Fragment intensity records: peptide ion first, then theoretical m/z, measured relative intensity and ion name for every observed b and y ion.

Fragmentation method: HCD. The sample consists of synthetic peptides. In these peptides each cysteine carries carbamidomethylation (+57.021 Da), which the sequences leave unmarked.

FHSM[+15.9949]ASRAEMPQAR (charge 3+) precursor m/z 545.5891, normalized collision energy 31
175.119: 0.06 y1
236.137: 0.02 y4^2
285.135: 0.51 b2
372.167: 0.04 b3
471.267: 0.08 y4
517.230: 0.03 b9^2
523.264: 0.03 y9^2
558.783: 0.05 y10^2
582.750: 0.01 b10^2
602.308: 0.04 y5
632.300: 0.13 y11^2
675.816: 1.00 y12^2
731.350: 0.01 y6
744.346: 0.07 y13^2
802.388: 0.02 y7

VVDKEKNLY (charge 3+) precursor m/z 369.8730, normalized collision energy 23
182.081: 0.12 y1
199.144: 0.05 b2
295.165: 0.03 y2
397.724: 0.10 y6^2
407.227: 0.01 b7^2
455.237: 0.52 y7^2
463.769: 0.02 b8^2
504.772: 1.00 y8^2
537.303: 0.02 y4
666.346: 0.04 y5
794.441: 0.02 y6
909.468: 0.02 y7

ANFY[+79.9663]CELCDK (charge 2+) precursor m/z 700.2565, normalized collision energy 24
147.113: 0.06 y1
186.087: 0.31 b2
262.140: 0.11 y2
333.156: 0.12 b3
422.170: 0.27 y3
535.254: 0.15 y4
576.185: 0.11 b4
607.717: 1.00 y8^2
664.297: 0.09 y5
664.738: 0.22 y9^2
736.216: 0.02 b5
824.328: 0.38 y6
865.259: 0.04 b6
978.343: 0.05 b7
1067.357: 0.43 y7
1138.373: 0.02 b8
1214.426: 0.32 y8

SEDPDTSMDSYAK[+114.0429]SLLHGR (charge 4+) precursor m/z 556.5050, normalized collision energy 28
175.119: 0.11 y1
217.082: 0.73 b2
232.140: 0.16 y2
332.109: 0.38 b3
341.703: 0.03 y6^2
369.199: 0.25 y3
386.884: 0.04 y9^3
415.895: 0.04 y10^3
429.162: 0.13 b4
454.237: 0.06 y11^3
462.772: 0.14 y7^2
482.283: 0.22 y4
498.291: 0.36 y8^2
579.823: 0.23 y9^2
595.367: 0.11 y5
623.339: 0.47 y10^2
631.304: 1.00 y16^3
645.236: 0.05 b6
669.646: 0.37 y17^3
680.852: 0.85 y11^2
682.399: 0.35 y6
732.268: 0.18 b7
746.372: 0.46 y12^2
789.888: 0.56 y13^2
840.412: 0.41 y14^2
897.926: 0.34 y15^2
924.537: 0.09 y7
995.574: 0.10 y8

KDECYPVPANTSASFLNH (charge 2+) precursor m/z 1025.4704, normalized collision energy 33
156.077: 1.00 y1
244.129: 0.29 b2
270.120: 0.68 y2
373.172: 0.17 b3
383.204: 0.21 y3
530.272: 0.14 y4
533.202: 0.15 b4
579.781: 0.04 y11^2
617.304: 0.21 y5
638.287: 0.04 b11^2
688.341: 0.10 y6
696.266: 0.41 b5
775.373: 0.10 y7
793.319: 0.11 b6
876.421: 0.06 y8
892.387: 0.49 b7
990.464: 0.07 y9
1060.477: 0.04 b9
1061.501: 0.05 y10
1158.554: 0.47 y11
1174.520: 0.02 b10
1257.622: 0.03 y12
1275.567: 0.01 b11
1354.675: 0.14 y13

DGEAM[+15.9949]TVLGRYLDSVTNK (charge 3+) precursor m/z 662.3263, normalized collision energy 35
147.113: 1.00 y1
173.056: 0.55 b2
261.156: 0.53 y2
302.098: 0.76 b3
362.203: 0.50 y3
373.135: 0.23 b4
461.272: 0.05 y4
520.171: 0.03 b5
548.304: 0.37 y5
576.804: 0.43 y10^2
633.346: 0.50 y11^2
663.331: 0.13 y6
682.880: 0.25 y12^2
733.404: 0.56 y13^2
776.415: 0.06 y7
806.922: 0.26 y14^2
842.440: 0.37 y15^2
939.478: 0.04 y8
1152.601: 0.03 y10